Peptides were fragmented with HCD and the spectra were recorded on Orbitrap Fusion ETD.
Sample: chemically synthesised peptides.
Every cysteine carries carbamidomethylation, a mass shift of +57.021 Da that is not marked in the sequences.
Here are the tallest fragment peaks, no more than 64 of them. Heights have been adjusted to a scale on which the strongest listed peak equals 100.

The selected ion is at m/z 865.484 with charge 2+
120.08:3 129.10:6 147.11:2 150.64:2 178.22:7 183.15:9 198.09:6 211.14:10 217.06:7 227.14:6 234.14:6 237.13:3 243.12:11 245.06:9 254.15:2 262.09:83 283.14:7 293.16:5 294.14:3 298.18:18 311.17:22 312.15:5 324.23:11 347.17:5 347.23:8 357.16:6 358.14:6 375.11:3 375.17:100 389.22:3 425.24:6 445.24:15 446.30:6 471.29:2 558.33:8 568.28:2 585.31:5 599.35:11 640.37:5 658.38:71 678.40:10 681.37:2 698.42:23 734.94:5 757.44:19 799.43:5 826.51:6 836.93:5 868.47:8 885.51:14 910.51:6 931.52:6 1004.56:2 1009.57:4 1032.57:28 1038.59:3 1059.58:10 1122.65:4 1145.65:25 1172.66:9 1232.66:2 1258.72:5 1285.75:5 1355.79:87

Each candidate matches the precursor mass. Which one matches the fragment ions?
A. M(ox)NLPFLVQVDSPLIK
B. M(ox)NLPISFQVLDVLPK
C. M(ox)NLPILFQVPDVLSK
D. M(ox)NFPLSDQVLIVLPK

Choice C (M(ox)NLPILFQVPDVLSK).

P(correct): 0.99
Labelled peaks: y1 at 147.11 | y2 at 234.14 | y3 at 347.23 | y4 at 446.30 | y6 at 658.38 | y7 at 757.44 | y8 at 885.51 | y9 at 1032.57 | y10 at 1145.65 | y12 at 1355.79 | y12²⁺ at 678.40 | y13²⁺ at 734.94 | b2 at 262.09 | b3 at 375.17 | b5 at 585.31 | y1-H2O at 129.10 | y6-H2O at 640.37 | y8-NH3 at 868.47 | b2-CH4SO at 198.09 | b2-NH3 at 245.06 | b3-CH4SO at 311.17 | b3-H2O at 357.16 | b3-NH3 at 358.14 | b5-NH3 at 568.28 | a3 at 347.17 | LP-CO internal at 183.15 | LP internal at 211.14 | VPD internal at 312.15 | LPI internal at 324.23 | LFQ internal at 389.22 | PDVL internal at 425.24 | PILF internal at 471.29 | PILFQ internal at 599.35 | PILFQV internal at 698.42 | Imm-F at 120.08